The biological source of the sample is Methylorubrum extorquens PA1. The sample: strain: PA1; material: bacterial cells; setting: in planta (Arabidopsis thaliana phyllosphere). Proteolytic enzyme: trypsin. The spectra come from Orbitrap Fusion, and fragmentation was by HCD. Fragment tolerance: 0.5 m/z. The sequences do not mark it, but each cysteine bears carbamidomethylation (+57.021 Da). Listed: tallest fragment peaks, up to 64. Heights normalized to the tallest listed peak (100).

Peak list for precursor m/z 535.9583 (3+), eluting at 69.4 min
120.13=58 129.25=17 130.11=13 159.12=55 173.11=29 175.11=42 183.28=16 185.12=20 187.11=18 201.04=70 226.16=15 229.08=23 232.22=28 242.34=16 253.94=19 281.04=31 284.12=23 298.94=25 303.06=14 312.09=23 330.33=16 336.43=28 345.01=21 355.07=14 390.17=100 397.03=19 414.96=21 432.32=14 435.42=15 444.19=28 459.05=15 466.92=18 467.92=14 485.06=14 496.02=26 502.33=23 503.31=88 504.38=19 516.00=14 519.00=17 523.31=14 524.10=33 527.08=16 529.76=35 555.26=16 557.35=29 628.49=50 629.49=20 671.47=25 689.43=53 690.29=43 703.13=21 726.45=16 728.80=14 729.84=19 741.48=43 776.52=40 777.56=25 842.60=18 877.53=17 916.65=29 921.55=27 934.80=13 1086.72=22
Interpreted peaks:
175.11,y1 +R
303.06,y2 +Q
390.17,y3 +S
503.31,y4 +L
689.43,y5 +W
776.52,y6 +S
877.53,y7 +T
524.10,y9²⁺ +LG
201.04,b2 +VT
502.33,b5 +TTV
284.12,b3-H2O
173.11,a2
159.12,imm(W)
504.38,y4 iso1
777.56,y6 iso1
Top hit: VTTTVGLGTSWLSQR - 99%
PTMs: none
Intensity explained: 37%
Bond coverage: 10 of 14
Taxon: Methylorubrum extorquens
Residues whose order the peaks leave open: V1-T2, T3-V5, L7-G8